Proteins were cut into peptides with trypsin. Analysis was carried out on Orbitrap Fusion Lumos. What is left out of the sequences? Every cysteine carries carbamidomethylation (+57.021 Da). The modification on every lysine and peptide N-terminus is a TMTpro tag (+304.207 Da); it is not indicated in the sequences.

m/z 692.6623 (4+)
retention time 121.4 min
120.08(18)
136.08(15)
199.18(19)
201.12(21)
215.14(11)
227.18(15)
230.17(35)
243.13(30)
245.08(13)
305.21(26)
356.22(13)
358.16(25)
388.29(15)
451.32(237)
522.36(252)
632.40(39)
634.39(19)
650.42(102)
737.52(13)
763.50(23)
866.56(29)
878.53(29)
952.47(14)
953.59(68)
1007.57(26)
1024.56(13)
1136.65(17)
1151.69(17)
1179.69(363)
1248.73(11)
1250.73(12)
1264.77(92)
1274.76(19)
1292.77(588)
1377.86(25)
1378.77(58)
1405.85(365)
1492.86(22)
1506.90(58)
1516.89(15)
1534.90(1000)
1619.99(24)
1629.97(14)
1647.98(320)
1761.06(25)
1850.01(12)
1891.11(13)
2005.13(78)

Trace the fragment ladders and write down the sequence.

For the precursor at m/z 692.6623 in charge state 4+, the neutral mass is 2766.620 Da.

y-ion ladder, read starting at the C-terminus, from H2O plus a proton (19.018):
y1 451.32: +432.30 = K(+304.21)
y2 522.36: +71.04 = A
y3 650.42: +128.06 = Q
y4 763.50: +113.08 = L/I
y5 878.53: +115.03 = D
y6 1007.57: +129.04 = E
Last y -> MH+ (whole peptide): 1760.06 = a gap (residues unknown)

b series, read from the N-terminus, starting from a proton (1.007):
b1 737.52: +736.51 = K(+304.21) with the terminal +304.21
b2 866.56: +129.04 = E
b3 953.59: +87.03 = S
b5 1179.69: +226.10 = a mass that would fit E + P
b6 1292.77: +113.08 = L/I
b7 1405.85: +113.08 = L/I
b8 1534.90: +129.05 = E
b9 1647.98: +113.08 = L/I
b10 1761.06: +113.08 = L/I
b12 2005.13: +244.07 = a mass that would fit D + E, or M(+15.99) + P

Sequence with mass gaps: KES[gap 226.10]LLELLEDLQAK. Leu and Ile weigh the same, so both are written L.

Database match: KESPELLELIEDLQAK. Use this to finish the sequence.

Gap 226.10 -> PE (226.095)
Calculated mass 2766.620 Da; observed 2766.620 Da.

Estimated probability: 0.99
What each peak is: y1 (451.32) | y2 (522.36) | y3 (650.42) | y4 (763.50) | y5 (878.53) | y6 (1007.57) | b1 (737.52) | b2 (866.56) | b3 (953.59) | b5 (1179.69) | b6 (1292.77) | b7 (1405.85) | b8 (1534.90) | b9 (1647.98) | b10 (1761.06) | b12 (2005.13) | y3-H2O (632.40) | b6-H2O (1274.76) | b8-H2O (1516.89) | b9-H2O (1629.97) | a5 (1151.69) | a6 (1264.77) | a7 (1377.86) | a8 (1506.90) | a9 (1619.99) | int. LL-CO (199.18) | int. EL-CO (215.14) | int. LL (227.18) | int. EL (243.13) | int. ED (245.08) | int. ELL (356.22) | int. IED (358.16) | whole tag (305.21)